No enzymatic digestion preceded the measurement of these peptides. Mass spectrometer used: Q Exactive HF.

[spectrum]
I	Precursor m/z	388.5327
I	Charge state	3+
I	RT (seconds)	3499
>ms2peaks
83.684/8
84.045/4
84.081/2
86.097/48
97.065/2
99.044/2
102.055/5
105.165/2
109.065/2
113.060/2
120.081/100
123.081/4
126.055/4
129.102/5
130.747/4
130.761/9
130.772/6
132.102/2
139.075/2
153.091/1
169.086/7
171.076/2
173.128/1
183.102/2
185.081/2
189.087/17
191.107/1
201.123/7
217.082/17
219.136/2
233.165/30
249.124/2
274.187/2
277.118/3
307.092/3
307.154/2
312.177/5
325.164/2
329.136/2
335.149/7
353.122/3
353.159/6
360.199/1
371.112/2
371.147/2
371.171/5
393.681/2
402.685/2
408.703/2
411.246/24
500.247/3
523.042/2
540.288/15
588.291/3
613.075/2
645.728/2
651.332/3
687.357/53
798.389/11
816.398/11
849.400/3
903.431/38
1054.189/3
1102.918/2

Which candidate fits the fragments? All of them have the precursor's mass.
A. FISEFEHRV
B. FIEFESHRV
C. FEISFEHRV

Candidate A. Number of matched b and y ions: 7 for A, 3 for B and 5 for C.

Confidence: 99%
Annotation: 120.081 -> imm(F); 687.357 -> y5; 86.097 -> imm(L/I); 903.431 -> y7; 233.165 -> a2; 411.246 -> y3; 189.087 -> int(SE-CO); 217.082 -> int(SE); 540.288 -> y4; 798.389 -> y6-H2O; 816.398 -> y6; 201.123 -> int(IS); 102.055 -> imm(E); 84.045 -> imm(E-H2O); 277.118 -> int(EF); 500.247 -> y8-NH3^2+; 274.187 -> y2; 249.124 -> int(EF-CO); 408.703 -> y6^2+; 173.128 -> int(IS-CO)